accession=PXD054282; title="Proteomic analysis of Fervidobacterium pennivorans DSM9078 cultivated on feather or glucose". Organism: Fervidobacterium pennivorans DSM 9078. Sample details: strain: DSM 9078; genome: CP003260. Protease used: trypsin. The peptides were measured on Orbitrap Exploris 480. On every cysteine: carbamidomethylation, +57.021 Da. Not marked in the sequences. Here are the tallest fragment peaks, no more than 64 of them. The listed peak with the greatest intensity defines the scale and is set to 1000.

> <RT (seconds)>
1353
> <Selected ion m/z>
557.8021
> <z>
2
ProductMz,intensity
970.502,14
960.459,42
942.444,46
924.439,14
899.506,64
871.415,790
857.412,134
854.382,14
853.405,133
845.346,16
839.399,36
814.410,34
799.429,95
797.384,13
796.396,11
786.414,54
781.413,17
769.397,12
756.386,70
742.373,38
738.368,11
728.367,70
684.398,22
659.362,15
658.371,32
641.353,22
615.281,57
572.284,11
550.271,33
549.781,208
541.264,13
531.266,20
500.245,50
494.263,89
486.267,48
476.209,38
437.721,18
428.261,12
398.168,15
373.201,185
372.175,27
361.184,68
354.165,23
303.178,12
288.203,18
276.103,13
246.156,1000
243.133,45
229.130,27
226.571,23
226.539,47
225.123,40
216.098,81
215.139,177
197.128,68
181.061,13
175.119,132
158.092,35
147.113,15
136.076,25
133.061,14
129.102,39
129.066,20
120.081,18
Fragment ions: 158.09 (y1-NH3), 175.12 (y1), 216.10 (b2), 303.18 (y2), 769.40 (y6-NH3), 786.41 (y6), 899.51 (y7)
Assignment: SQIQNQLQR
Match confidence: moderate, 75%
Measured neutral mass: 1113.590 Da